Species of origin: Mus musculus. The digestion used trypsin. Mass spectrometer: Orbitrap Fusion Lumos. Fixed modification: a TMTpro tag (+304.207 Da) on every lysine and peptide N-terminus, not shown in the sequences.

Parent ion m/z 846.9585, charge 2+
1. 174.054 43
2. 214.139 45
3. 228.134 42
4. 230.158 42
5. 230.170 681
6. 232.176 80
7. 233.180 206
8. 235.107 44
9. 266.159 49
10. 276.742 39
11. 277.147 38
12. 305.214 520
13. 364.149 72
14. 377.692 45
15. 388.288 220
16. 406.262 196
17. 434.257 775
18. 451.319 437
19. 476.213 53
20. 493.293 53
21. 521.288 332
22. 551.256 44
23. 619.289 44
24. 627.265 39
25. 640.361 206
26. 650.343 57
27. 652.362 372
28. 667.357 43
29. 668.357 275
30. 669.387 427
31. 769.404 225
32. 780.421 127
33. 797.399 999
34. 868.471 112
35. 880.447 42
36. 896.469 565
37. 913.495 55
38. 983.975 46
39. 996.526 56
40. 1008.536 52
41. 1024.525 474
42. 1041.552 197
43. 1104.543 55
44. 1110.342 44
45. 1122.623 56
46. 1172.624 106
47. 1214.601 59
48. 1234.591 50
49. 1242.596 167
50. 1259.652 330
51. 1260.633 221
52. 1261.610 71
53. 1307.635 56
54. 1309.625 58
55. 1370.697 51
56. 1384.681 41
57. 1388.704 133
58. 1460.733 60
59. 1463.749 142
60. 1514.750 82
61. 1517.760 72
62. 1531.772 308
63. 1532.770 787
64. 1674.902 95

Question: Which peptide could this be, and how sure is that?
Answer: ESFEVQW(diox)K
Estimated probability: 0.90

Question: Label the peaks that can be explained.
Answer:
m/z 797.399: b4
m/z 434.257: b1
m/z 896.469: b5
m/z 305.214: intact tag
m/z 1024.525: b6
m/z 451.319: y1
m/z 669.387: y2
m/z 652.362: y2-17
m/z 521.288: b2
m/z 1259.652: y7
m/z 668.357: b3
m/z 769.404: a4
m/z 640.361: a3
m/z 406.262: a1
m/z 1242.596: b7
m/z 780.421: y3-17
m/z 868.471: a5
m/z 1172.624: y6
m/z 364.149: internal SFE
m/z 1214.601: a7
m/z 650.343: b3-18
m/z 996.526: a6
m/z 493.293: a2
m/z 1008.536: y5-17
m/z 235.107: internal SF
m/z 228.134: internal VQ

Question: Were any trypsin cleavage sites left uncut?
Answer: None were missed.

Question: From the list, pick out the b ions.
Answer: b1, b2, b3, b4, b5, b6 and b7.